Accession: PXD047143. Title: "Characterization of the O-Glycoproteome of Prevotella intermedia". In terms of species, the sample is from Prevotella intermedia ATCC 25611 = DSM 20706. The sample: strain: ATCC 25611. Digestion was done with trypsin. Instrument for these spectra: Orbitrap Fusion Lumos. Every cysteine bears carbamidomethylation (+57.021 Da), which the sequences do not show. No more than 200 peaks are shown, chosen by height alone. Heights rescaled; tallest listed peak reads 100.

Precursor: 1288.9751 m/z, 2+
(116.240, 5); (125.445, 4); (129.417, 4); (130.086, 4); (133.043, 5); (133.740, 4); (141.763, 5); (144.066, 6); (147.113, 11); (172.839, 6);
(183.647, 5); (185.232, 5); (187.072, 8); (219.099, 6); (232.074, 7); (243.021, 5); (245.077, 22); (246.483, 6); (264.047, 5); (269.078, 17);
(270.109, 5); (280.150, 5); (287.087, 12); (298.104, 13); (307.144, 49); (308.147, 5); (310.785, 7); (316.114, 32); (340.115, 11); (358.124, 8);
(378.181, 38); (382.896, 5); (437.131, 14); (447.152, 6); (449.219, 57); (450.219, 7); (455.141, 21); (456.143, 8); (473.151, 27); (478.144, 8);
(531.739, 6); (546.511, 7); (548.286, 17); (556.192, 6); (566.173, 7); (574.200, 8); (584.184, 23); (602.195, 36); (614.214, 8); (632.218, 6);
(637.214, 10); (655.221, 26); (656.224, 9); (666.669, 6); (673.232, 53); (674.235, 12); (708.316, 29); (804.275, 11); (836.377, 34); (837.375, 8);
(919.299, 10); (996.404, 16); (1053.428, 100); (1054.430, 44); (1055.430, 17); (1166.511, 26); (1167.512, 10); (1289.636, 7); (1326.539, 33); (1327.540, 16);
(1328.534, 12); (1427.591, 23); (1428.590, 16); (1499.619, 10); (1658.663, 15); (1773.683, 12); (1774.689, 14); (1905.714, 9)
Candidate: (ac)-EDADEAMDCATCIGCGACVAACK
Match probability: 80%
Matched peaks: y1-NH3 130.09 | immonium C(cam) 133.04 | a1 144.07 | y1 147.11 | int. DA 187.07 | int. CA 232.07 | int. DE 245.08 | b2-H2O 269.08 | b2 287.09 | int. ADE-H2O 298.10 | y2 307.14 | y2 M+1 308.15 | int. ADE 316.11 | b3-H2O 340.12 | b3 358.12 | y3 378.18 | int. DEAM 447.15 | y4 449.22 | y4 M+1 450.22 | b4-H2O 455.14 | b4-H2O M+1 456.14 | b4 473.15 | int. AMDC 478.14 | y5 548.29 | a5 574.20 | b5-H2O 584.18 | b5 602.20 | b6-H2O 655.22 | b6-H2O M+1 656.22 | b6 673.23 | b6 M+1 674.24 | y6 708.32 | b7 804.28 | y8 836.38 | y8 M+1 837.38 | b8 919.30 | y9 996.40 | y10 1053.43 | y10 M+1 1054.43 | y10 M+2 1055.43 | y11 1166.51 | y11 M+1 1167.51 | y12 1326.54 | y12 M+1 1327.54 | y12 M+2 1328.53 | y13 1427.59 | y13 M+1 1428.59 | y15 1658.66 | y16 1773.68 | y16 M+1 1774.69